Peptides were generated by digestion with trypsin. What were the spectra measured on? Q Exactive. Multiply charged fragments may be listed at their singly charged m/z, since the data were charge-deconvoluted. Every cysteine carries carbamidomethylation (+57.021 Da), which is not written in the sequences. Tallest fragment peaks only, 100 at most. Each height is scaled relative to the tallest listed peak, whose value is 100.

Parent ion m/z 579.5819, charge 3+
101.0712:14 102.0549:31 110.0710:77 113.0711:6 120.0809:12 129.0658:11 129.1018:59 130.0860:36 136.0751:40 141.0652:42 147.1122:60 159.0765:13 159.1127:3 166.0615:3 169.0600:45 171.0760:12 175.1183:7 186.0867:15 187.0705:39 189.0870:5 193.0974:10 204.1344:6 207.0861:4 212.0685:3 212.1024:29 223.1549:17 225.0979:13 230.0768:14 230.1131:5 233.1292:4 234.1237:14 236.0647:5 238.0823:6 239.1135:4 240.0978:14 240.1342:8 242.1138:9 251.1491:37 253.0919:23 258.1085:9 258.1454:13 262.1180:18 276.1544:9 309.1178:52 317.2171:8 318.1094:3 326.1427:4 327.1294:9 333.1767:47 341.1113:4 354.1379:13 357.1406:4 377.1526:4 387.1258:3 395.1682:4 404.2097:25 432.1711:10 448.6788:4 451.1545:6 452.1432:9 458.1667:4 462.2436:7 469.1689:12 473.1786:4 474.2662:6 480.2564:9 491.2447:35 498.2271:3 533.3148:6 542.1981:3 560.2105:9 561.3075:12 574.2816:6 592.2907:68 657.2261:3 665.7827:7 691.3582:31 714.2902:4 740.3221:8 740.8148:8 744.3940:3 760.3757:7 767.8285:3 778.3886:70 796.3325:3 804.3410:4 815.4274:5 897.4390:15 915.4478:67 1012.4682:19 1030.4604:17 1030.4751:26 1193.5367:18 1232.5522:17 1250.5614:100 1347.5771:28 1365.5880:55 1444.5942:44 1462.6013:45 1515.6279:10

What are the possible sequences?
EGANDGYDHSVTSAGEK [high]

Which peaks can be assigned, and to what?
1250.5614 [y12], 110.0710 [H immonium], 778.3886 [y8], 592.2907 [y6], 915.4478 [y9], 147.1122 [y1], 129.1018 [y1-18], 1365.5880 [y13], 333.1767 [y3], 169.0600 [b2-18], 1462.6013 [y14-17], 136.0751 [Y immonium], 187.0705 [b2], 130.0860 [y1-17], 491.2447 [y5], 102.0549 [a1], 691.3582 [y7], 1347.5771 [y13-18], 1030.4751 [y10], 404.2097 [y4], 253.0919 [int. DH], 1012.4682 [y10-18], 1193.5367 [y11], 1232.5522 [y12-18], 186.0867 [int. AN], 897.4390 [y9-18], 240.0978 [b3-18], 230.0768 [int. ND], 101.0712 [int. GA-28], 258.1454 [y2-18], 225.0979 [int. HS], 354.1379 [b4-18], 159.0765 [a2], 469.1689 [b5-18], 171.0760 [int. TS-18], 129.0658 [int. GA], 258.1085 [b3], 276.1544 [y2], 740.3221 [y14^2], 760.3757 [y8-18], 574.2816 [y6-18], 230.1131 [a3], 189.0870 [int. TS], 804.3410 [y16^2], 473.1786 [int. GYDH], 207.0861 [int. HS-18]

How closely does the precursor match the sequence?
By calculation the m/z is 579.5835, which means an error of -2.7 ppm.